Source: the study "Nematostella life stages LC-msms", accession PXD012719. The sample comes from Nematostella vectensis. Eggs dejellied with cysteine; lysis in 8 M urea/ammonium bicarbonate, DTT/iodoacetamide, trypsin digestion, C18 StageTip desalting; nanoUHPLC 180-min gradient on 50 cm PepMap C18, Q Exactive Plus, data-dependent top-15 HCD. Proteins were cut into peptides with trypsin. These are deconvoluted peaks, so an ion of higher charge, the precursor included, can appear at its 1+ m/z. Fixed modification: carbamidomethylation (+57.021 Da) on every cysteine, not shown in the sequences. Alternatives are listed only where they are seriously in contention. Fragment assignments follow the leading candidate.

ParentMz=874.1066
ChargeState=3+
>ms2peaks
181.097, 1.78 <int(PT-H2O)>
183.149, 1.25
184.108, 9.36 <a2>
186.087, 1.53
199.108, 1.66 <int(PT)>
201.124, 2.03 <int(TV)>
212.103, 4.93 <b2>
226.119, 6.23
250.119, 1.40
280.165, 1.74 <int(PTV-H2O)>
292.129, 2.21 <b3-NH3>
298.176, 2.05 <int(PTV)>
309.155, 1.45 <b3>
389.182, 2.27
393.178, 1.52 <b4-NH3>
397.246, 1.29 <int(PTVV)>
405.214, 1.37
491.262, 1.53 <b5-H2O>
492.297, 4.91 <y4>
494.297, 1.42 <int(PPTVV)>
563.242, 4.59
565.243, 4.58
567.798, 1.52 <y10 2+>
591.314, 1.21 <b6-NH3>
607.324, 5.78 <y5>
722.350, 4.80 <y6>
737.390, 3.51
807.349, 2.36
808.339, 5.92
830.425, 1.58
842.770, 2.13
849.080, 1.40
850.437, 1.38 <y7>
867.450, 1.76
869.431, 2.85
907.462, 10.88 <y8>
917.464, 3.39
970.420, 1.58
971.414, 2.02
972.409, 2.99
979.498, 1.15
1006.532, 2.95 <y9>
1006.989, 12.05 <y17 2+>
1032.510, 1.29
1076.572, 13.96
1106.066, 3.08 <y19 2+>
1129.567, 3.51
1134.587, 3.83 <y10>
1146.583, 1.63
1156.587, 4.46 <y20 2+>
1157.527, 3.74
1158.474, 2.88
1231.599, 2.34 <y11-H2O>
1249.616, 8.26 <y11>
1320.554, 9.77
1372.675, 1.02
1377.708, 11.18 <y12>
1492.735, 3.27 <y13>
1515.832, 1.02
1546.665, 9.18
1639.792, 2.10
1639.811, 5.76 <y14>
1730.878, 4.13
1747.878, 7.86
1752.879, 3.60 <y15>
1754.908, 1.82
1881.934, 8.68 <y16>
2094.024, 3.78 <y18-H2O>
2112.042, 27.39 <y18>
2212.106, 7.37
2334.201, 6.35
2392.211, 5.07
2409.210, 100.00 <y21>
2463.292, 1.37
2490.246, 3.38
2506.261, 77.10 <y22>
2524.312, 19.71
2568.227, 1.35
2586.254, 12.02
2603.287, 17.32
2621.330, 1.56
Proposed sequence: NPPTVVMELFDKDQVGKDDFLGR 99%
Calculated mass: 2619.3003 Da
Precursor mass error: -0.9 ppm
Intensity explained: 64%
Taxon: Nematostella vectensis
Precursor neutral mass: 2619.298 Da
Order not fixed by the main ion series: F20-R23